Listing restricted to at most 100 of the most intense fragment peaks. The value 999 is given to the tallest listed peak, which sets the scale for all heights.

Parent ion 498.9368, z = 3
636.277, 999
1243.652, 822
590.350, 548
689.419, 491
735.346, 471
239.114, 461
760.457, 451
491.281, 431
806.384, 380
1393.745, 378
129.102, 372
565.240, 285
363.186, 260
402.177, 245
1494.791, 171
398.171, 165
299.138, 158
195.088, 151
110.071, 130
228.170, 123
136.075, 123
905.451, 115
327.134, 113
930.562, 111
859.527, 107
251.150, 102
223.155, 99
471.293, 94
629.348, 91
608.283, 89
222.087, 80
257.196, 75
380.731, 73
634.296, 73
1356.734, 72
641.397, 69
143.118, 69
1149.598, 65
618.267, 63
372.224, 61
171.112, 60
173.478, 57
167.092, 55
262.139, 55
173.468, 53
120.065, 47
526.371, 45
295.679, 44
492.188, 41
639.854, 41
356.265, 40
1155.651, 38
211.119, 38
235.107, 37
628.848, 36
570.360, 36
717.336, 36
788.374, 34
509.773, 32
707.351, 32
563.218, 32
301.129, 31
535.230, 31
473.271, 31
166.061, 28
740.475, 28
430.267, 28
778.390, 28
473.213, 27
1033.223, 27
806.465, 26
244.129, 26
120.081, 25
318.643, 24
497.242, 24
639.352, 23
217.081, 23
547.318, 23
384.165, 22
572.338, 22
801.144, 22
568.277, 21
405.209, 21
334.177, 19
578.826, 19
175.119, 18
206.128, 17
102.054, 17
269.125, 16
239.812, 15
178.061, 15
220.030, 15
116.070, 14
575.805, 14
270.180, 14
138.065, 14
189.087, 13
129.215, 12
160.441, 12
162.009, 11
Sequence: THYYAVAVVKKDT
Assignment confidence: firm, 99%
Monoisotopic mass: 1493.7878 Da | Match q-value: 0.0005 | Protein match: Serotransferrin (TF, Q29443) | Location: 111-123
Fragment matches: 102.054 -> y1-H2O | 110.071 -> immonium H | 120.065 -> y1 | 136.075 -> immonium Y | 143.118 -> internal AV-CO | 171.112 -> internal AV | 211.119 -> a2 | 217.081 -> y2-H2O | 228.170 -> internal VK | 235.107 -> internal YA | 239.114 -> b2 | 244.129 -> internal KD | 257.196 -> internal KK | 270.180 -> internal VAV | 295.679 -> y5^2 | 299.138 -> internal YY-CO | 301.129 -> internal HY | 318.643 -> b5^2 | 327.134 -> internal YY | 334.177 -> internal YAV | 356.265 -> internal VKK | 363.186 -> y3 | 372.224 -> internal KKD | 380.731 -> y7^2 | 384.165 -> b3-H2O | 398.171 -> internal YYA | 402.177 -> b3 | 430.267 -> y8^2 | 471.293 -> internal VKKD | 473.271 -> y4-H2O | 491.281 -> y4 | 497.242 -> internal YYAV | 535.230 -> internal HYYA | 547.318 -> y10^2 | 565.240 -> b4 | 572.338 -> y5-H2O | 590.350 -> y5 | 608.283 -> a5 | 618.267 -> b5-H2O | 628.848 -> y11^2 | 636.277 -> b5 | 689.419 -> y6 | 707.351 -> a6 | 717.336 -> b6-H2O | 735.346 -> b6 | 760.457 -> y7 | 778.390 -> a7 | 788.374 -> b7-H2O | 806.384 -> b7 | 859.527 -> y8 | 905.451 -> b8 | 930.562 -> y9 | 1393.745 -> y12 | 1494.791 -> parent

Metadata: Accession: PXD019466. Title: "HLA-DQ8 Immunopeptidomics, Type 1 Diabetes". Source organism: Homo sapiens. The sample: material: B lymphoblastoid cells (EBV-transformed), HLA-DQ8 immunopurified peptides; extract: anti-HLA-DQ immunoaffinity, acid elution. Digestion enzyme: none used. The mass spectrometer used for acquisition was Orbitrap Fusion.